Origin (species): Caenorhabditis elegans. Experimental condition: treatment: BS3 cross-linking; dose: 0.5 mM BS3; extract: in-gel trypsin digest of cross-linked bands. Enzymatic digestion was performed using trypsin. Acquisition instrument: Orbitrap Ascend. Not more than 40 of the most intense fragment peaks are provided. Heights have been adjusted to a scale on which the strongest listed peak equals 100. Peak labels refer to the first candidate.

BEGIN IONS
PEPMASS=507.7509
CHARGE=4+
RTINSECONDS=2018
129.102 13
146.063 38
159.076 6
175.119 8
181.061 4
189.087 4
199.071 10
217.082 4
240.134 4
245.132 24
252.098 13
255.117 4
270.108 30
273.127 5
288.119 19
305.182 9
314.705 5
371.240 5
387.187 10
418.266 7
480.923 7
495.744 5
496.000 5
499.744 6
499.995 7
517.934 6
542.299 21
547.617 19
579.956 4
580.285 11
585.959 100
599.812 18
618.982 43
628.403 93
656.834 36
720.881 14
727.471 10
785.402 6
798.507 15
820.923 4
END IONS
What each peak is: 175.12 [y1 +R]; 371.24 [y3 +PV]; 542.30 [y9 2+]; 599.81 [y10 2+ +D]; 656.83 [y11 2+ +N]; 720.88 [y12 2+ +K]; 480.92 [y12 3+]; 785.40 [y13 2+ +E]; 820.92 [y14 2+ +A]; 547.62 [y14 3+]; 585.96 [y15 3+ +D]; 618.98 [y16 3+ +V]; 273.13 [b2 +(ac)-MV]; 255.12 [b2-H2O]; 146.06 [a1]; 245.13 [a2]
Likeliest peptide: (ac)-MVDAEKNDANIREEPVR
Match confidence: favoured
Observed mass: 2026.974 Da